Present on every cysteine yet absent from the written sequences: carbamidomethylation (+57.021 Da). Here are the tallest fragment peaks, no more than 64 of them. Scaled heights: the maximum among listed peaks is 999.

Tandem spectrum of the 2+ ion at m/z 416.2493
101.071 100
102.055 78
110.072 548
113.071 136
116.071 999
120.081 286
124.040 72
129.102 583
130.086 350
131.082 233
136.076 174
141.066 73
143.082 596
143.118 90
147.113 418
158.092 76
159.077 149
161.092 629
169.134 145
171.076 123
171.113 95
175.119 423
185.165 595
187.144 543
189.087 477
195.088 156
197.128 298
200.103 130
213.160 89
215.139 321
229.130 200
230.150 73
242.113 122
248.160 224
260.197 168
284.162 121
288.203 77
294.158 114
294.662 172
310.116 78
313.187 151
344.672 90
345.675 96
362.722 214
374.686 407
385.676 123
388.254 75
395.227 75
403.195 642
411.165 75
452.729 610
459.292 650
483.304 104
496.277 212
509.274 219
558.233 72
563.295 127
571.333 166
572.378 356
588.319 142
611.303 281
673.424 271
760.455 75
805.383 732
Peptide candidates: {"ASTIAQLK": "99%"}
Explained intensity: 23%; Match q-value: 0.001; Protein match: Myosin F (BN1205_029490, B9QML2); Protein positions: 971-978; Neutral mass: 830.484 Da; Residues the ladder does not order: none
Marked peaks:
147.113,y1 +K
260.197,y2 +L
388.254,y3 +Q
459.292,y4 +A
230.150,y4++
572.378,y5 +I
673.424,y6 +T
760.455,y7 +S
159.077,b2 +AS
129.102,y1-H2O
130.086,y1-NH3
141.066,b2-H2O
242.113,b3-H2O
131.082,a2
101.071,immonium Q

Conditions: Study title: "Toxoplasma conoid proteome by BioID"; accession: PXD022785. organism=Toxoplasma gondii RH. Recorded for this sample: strain: RH Δku80 TATi; material: tachyzoites; treatment: biotin; dose: 150 µM; time: 24 h; medium: ED1 medium in human foreskin fibroblasts; extract: streptavidin pulldown. Enzyme: trypsin. Data were collected on Q Exactive.